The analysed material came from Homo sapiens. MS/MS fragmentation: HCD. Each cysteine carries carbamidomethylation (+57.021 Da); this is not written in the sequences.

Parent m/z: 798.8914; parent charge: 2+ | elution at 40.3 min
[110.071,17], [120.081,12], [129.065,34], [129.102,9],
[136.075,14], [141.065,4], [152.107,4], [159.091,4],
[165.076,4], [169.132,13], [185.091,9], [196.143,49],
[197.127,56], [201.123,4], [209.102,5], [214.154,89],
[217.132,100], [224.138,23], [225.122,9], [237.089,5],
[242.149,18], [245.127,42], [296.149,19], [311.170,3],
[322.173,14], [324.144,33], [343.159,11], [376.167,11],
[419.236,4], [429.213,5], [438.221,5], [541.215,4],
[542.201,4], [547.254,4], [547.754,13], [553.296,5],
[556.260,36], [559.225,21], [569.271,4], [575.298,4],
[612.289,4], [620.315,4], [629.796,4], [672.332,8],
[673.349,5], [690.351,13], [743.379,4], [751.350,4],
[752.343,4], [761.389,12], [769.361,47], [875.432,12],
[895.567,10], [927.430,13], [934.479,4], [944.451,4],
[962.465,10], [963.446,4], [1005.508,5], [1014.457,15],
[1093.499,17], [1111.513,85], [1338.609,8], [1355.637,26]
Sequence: QIPFPSGTPLHANSM (high)
Molecular formula: C71H109N19O21S; Theoretical neutral mass: 1595.7766 Da; Explained intensity: 64%; Taxon: Homo sapiens; Order not fixed by the main ion series: Q1-I2, G7-T8, P9-L10, H11-N13, S14-M15
Annotation: {"H immonium": 110.07, "F immonium": 120.08, "internal PS": 185.09, "internal HA": 209.10, "a2": 214.15, "internal PF-CO": 217.13, "b2-H2O": 224.14, "b2-NH3": 225.12, "y2": 237.09, "b2": 242.15, "internal PF": 245.13, "b3-NH3": 322.17, "internal PSGT": 343.16, "internal PLHA": 419.24, "internal PFPS": 429.21, "y5-H2O": 541.22, "y5-NH3": 542.20, "y11-H2O++": 547.25, "internal PSGTPL": 553.30, "y11++": 556.26, "y5": 559.23, "internal PLHANS": 620.32, "y12++": 629.80, "b13-NH3++": 672.33, "y7-H2O": 751.35, "y7": 769.36, "y9": 927.43, "y10": 1014.46, "y11-H2O": 1093.50, "y11": 1111.51, "y13-NH3": 1338.61, "y13": 1355.64}